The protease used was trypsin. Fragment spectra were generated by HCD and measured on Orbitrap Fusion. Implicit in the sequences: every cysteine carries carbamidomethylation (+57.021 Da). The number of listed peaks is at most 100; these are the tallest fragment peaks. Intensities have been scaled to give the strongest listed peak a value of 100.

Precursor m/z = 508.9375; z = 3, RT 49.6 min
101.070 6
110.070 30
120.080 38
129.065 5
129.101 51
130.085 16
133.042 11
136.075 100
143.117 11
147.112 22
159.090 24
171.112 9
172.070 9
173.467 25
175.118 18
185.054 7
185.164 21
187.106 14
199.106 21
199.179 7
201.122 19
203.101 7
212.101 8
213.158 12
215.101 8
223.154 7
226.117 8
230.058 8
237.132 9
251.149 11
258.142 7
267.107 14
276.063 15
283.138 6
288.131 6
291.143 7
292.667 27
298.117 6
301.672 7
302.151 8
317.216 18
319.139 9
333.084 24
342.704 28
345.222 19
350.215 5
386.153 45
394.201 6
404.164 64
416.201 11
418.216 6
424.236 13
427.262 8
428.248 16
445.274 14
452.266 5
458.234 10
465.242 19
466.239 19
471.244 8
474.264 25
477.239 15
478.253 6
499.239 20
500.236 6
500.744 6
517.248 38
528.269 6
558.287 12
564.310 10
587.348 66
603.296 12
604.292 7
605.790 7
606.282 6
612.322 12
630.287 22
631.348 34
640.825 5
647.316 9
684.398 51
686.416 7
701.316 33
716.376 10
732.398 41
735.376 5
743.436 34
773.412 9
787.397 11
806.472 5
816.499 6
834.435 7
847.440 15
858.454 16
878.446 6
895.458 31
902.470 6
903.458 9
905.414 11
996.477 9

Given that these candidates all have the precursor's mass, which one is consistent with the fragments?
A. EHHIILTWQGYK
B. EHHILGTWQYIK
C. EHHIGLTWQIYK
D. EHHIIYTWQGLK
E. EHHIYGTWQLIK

The peptide is EHHIIYTWQGLK (D). Count of matched b and y ions: 5 for A, 5 for B, 4 for C, 9 for D and 4 for E.

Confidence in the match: 99%
Annotation: 101.070 = imm(Q) | 110.070 = imm(H) | 129.101 = y1-H2O | 130.085 = y1-NH3 | 136.075 = imm(Y) | 147.112 = y1 | 159.090 = imm(W) | 267.107 = b2 | 317.216 = y3 | 386.153 = b3-H2O | 404.164 = b3 | 427.262 = y4-H2O | 428.248 = y4-NH3 | 445.274 = y4 | 499.239 = b4-H2O | 517.248 = b4 | 612.322 = b5-H2O | 631.348 = y5 | 732.398 = y6 | 895.458 = y7